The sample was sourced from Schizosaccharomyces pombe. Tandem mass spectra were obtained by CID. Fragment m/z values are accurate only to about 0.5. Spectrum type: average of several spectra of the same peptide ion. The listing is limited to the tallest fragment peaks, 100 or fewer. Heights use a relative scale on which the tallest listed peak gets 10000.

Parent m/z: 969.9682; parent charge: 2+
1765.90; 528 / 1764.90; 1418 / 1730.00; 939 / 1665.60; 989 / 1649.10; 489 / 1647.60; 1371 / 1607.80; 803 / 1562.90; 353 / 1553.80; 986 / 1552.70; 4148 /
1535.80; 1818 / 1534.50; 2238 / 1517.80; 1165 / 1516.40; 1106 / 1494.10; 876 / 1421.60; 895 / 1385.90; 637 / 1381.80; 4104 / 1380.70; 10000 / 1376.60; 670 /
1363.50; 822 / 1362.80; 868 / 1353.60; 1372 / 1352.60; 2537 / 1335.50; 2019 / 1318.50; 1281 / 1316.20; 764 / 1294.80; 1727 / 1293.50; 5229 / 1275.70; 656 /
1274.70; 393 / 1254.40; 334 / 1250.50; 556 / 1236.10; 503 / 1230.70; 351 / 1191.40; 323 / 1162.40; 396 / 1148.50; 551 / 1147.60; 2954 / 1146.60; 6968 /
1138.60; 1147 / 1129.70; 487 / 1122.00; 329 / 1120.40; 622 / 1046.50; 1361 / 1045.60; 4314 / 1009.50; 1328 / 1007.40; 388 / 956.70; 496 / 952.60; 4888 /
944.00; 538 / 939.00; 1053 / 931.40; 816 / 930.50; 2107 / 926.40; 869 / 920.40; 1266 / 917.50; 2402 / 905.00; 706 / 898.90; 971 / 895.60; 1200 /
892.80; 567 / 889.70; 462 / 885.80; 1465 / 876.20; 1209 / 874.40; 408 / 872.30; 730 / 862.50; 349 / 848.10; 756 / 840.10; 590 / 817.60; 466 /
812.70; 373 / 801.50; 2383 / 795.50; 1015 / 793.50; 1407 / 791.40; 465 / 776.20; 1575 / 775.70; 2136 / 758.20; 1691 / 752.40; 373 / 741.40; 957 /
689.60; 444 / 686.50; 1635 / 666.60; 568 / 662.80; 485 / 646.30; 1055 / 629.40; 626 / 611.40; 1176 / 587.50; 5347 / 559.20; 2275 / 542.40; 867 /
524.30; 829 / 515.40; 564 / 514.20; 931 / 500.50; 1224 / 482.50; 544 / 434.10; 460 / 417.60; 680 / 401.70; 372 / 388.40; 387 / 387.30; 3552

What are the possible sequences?
- SDENLSFTDEDVSIIVR: near certain, 99%

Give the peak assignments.
ion	m/z
y3	387.30
y3 isotope	388.40
y4	500.50
b5	559.20
y5	587.50
b6-17	629.40
b6	646.30
y6	686.50
b7	793.50
y7	801.50
y16-18^2	917.50
y16^2	926.40
y8	930.50
y8 isotope	931.40
b9	1009.50
y9	1045.60
y9 isotope	1046.50
b10-18	1120.40
y10-17	1129.70
b10	1138.60
y10	1146.60
y10 isotope	1147.60
y11-18	1275.70
y11	1293.50
b12-17	1335.50
b12	1352.60
b12 isotope	1353.60
y12-18	1362.80
y12	1380.70
y12 isotope	1381.80
b13-18	1421.60
b14	1552.70
b14 isotope	1553.80
y14	1607.80
b16	1764.90
b16 isotope	1765.90

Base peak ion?
m/z 1380.70 is due to y12, that is, the last 12 residues (SFTDEDVSIIVR), charge 1+.

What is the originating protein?
Ras GTPase-activating-like protein rng2 (rng2, O14188), residues 159 to 175.

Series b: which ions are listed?
b5, b6, b7, b9, b10, b12, b14 and b16.

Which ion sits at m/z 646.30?
The peak at m/z 646.30 belongs to b6, i.e. the first 6 residues (SDENLS), charge 1+.